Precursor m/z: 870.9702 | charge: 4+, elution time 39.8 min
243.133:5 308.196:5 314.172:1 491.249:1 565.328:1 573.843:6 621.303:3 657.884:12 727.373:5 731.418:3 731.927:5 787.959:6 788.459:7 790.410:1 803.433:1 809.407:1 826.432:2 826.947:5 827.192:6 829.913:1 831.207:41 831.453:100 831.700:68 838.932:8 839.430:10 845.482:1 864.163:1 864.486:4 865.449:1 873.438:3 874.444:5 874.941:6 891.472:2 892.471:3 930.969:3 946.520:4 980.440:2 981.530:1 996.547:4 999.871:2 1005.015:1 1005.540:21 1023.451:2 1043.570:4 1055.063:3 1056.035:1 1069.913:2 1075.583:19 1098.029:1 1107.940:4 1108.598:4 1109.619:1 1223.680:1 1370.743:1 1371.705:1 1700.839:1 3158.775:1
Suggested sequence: SAPPIPSRPGPQSVFANSDLFPAPPQIPSRPVR at M+1 [0.90]
Modifications: none | Molecular formula: C158H247N45O44 | Monoisotopic mass: 3478.8474 Da | Observed mass: 3479.852 Da (M+1 peak) | Order not shown by the fragments: S1-A2, P4-I5, P6-V14, A16-S18, P22-A23, P24-R33
Fragment assignments: 573.843 y10²⁺, 657.884 y12²⁺, 731.418 y13²⁺, 787.959 y14²⁺, 845.482 y15²⁺, 981.530 y18²⁺, 1055.063 y19²⁺, 1005.540 y28³⁺, 1075.583 y30³⁺, 1107.940 y31³⁺, 831.207 y31⁴⁺, 565.328 y10-NH3²⁺, 788.459 y14²⁺ 13C, 831.453 y31⁴⁺ 13C, 831.700 y31⁴⁺ 13C2

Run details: The sample was taken from Homo sapiens. Sample conditions: run type: fraction series; strain: Hep3B; material: cells; health: hepatocellular carcinoma; method: Q Exactive, data-dependent LC-MS/MS; fraction: fraction 20. The fragments were produced by HCD.